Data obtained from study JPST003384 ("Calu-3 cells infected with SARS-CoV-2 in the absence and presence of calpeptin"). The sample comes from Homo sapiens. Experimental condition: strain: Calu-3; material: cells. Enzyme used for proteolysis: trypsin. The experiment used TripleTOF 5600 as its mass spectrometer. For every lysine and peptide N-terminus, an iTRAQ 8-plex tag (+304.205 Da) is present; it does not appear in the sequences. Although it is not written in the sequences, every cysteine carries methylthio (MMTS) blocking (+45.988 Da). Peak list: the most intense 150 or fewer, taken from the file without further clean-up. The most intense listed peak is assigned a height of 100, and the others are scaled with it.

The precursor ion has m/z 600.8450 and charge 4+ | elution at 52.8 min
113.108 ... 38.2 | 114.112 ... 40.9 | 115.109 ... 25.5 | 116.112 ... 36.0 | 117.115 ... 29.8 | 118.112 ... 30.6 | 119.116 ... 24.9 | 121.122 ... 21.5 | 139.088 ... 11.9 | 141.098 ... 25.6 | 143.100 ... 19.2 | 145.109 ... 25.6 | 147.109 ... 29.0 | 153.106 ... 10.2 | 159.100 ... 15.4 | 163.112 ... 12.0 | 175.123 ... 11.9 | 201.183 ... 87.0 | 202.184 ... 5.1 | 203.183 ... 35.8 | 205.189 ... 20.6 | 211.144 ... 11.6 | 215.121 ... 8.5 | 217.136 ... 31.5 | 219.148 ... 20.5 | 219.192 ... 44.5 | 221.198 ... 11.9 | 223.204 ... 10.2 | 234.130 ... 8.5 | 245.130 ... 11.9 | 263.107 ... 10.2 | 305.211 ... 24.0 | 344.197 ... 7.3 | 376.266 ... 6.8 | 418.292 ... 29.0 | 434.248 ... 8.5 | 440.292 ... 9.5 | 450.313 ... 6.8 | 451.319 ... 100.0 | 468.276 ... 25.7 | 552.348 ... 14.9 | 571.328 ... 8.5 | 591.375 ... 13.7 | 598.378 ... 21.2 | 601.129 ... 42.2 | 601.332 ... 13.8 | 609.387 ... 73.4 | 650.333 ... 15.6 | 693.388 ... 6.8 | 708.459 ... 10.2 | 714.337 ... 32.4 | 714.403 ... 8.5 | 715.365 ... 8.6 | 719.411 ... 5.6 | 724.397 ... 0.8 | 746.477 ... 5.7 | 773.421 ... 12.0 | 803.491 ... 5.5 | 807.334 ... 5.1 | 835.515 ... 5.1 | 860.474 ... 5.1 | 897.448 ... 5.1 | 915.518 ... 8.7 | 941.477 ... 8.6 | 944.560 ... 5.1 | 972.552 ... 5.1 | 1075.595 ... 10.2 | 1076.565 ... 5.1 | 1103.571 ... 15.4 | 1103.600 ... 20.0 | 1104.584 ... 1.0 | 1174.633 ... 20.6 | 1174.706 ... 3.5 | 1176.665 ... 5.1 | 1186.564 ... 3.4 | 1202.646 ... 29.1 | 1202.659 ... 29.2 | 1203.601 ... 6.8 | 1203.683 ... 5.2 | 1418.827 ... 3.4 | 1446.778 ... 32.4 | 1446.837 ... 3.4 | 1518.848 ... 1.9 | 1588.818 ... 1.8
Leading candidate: LPREDGMVPFVFVGTK [99%]
Formula: C97[13C]14H178N26[15N]2O28S
Monoisotopic mass: 2399.3496 Da
Matched intensity: 41%
From protein: RNA-binding protein FXR1 (FXR1, P51114)
Location: 326-341
Observed mass: 2399.351 Da
Order not fixed by the main ion series: P2-D5, P9-F10, G14-T15
Ions assigned: 451.319 is y1 | 609.387 is y3 | 708.459 is y4 | 418.292 is b1 | 915.518 is b5 | 972.552 is b6 | 1103.571 is b7 | 1202.646 is b8 | 1446.778 is b10 | 773.421 is b11++ | 591.375 is y3-H2O | 715.365 is b10-NH3++ | 344.197 is int. VPF | 305.211 is tag ion | 113.108 is reporter | 114.112 is reporter | 115.109 is reporter | 116.112 is reporter | 117.115 is reporter | 118.112 is reporter | 119.116 is reporter | 121.122 is reporter